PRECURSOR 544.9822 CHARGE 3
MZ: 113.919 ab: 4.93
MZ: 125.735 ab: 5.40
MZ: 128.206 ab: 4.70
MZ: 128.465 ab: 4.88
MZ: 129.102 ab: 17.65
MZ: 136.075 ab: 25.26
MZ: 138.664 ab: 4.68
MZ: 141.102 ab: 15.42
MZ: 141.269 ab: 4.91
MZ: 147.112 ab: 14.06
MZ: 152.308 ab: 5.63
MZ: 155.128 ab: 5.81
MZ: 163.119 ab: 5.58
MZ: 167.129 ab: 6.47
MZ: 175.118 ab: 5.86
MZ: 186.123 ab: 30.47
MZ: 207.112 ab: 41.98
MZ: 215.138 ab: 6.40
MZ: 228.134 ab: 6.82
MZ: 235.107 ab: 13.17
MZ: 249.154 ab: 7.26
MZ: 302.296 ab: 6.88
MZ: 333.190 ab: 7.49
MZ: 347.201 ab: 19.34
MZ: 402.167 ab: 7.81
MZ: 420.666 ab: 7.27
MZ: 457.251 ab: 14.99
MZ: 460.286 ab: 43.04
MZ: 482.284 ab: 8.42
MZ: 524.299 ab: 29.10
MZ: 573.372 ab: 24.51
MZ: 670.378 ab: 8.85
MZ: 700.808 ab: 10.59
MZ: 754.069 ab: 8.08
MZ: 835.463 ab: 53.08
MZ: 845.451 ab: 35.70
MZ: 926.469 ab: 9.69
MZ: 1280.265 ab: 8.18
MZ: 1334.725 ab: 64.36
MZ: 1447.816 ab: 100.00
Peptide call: K(cam)IEEIKDFLLTAR, 55%; or (cam)-KIEEIKDFLLTAR, 20%; or something else, 25%
The doubt is over which residue is modified.
Interpreted peaks (best match):
y1 +R	175.118
y3 +TA	347.201
y4 +L	460.286
y5 +L	573.372
y7 +DF	835.463
y8^2+ +K	482.284
y11 +EEI	1334.725
y12 +I	1447.816
b5	670.378
b7^2+ +KD	457.251
b2-H2O^2+	141.102
internal LT	215.138

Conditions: The sample was sourced from Mus musculus. Sample conditions: material: CD4+ effector T cells; extract: Strep-Tactin affinity purification of PD-1 complexes. The digestion used trypsin. The data come from Orbitrap Fusion Lumos. Fragments with a clear isotope pattern were recalculated as singly charged ions.